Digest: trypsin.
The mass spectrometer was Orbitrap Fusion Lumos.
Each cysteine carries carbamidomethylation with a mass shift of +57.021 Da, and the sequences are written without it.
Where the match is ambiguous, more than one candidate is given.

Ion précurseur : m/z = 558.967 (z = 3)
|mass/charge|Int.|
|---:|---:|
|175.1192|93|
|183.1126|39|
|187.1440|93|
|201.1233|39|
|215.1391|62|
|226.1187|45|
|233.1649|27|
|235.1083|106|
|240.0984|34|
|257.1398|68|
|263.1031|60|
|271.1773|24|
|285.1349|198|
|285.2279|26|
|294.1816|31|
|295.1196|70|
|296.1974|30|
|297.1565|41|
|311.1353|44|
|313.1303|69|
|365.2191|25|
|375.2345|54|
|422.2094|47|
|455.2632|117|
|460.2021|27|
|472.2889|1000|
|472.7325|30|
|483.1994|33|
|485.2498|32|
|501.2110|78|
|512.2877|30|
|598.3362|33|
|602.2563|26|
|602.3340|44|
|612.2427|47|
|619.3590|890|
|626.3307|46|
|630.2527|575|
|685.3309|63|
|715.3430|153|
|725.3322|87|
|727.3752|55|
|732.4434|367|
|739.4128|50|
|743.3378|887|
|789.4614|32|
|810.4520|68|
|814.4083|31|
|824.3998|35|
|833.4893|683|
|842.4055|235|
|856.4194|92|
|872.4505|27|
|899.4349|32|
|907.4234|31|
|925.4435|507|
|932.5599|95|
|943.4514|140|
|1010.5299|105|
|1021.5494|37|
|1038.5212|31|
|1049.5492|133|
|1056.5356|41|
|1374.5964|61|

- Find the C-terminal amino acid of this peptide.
  Arginine, i.e. R.

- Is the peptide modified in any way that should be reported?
  No reportable modification.

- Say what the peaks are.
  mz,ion
175.12,y(1)
183.11,int. VT-H2O
187.14,int. TL-CO
201.12,int. VT
215.14,int. TL
235.11,int. FS
257.14,a(2)
271.18,y(2)-NH3
285.13,b(2)
375.23,y(3)
455.26,y(4)-NH3
472.29,y(4)
483.20,b(4)-H2O
501.21,b(4)
602.26,a(5)
602.33,y(5)-NH3
612.24,b(5)-H2O
619.36,y(5)
630.25,b(5)
715.34,a(6)
725.33,b(6)-H2O
732.44,y(6)
743.34,b(6)
814.41,a(7)
824.40,b(7)-H2O
833.49,y(7)
842.41,b(7)
925.44,b(8)-H2O
932.56,y(8)
943.45,b(8)
1038.52,b(9)-H2O
1056.54,b(9)

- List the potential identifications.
  HFSEELVTLFPSIR
Match probability: 0.99

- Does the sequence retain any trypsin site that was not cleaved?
  None.

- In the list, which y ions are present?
  y1, y3, y4, y5, y6, y7 and y8.

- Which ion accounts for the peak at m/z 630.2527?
  m/z 630.2527 = b(5); the first 5 residues (HFSEE), charge 1+.

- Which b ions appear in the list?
  b2, b4, b5, b6, b7, b8 and b9.